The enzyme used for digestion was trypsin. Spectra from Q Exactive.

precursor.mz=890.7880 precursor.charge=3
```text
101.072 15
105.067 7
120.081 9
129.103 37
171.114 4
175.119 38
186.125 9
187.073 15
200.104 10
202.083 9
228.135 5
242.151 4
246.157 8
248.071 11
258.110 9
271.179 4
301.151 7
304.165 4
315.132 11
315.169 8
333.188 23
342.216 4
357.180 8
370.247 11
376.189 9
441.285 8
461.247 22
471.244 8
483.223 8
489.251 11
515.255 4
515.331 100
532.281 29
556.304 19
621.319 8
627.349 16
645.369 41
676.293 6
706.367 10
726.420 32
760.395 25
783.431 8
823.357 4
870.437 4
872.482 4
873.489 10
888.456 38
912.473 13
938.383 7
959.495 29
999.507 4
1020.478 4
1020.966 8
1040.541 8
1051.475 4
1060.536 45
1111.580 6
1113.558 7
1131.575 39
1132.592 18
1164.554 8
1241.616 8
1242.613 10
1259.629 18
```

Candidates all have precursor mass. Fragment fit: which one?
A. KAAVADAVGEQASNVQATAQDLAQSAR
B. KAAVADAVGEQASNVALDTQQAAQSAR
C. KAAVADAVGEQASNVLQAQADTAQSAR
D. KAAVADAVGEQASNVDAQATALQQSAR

A

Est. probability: 0.99
Fragment matches:
- y10, 1060.54
- y6, 645.37
- y11, 1131.58
- y8, 888.46
- y1, 175.12
- b8, 726.42
- y9, 959.50
- y5, 532.28
- y7, 760.40
- y3, 333.19
- y4, 461.25
- b6, 556.30
- y12, 1259.63
- b7, 627.35
- internal AD, 187.07
- imm. Q, 101.07
- b10, 912.47
- b4, 370.25
- internal GEQ, 315.13
- y12-NH3, 1242.61
- b15++, 706.37
- internal QA, 200.10
- internal SN, 202.08
- internal EQ, 258.11
- y2, 246.16
- internal QDL, 357.18
- y9-H2O++, 471.24
- y12-H2O++, 621.32
- b5, 441.29
- b9, 783.43
- b11, 1040.54
- y12-H2O, 1241.62
- y11-H2O, 1113.56
- internal SNV, 301.15
- b12, 1111.58
- internal VQ, 228.14
- y8-H2O, 870.44
- y5-NH3, 515.26
- internal AV, 171.11
- b3, 271.18
- internal AAV, 242.15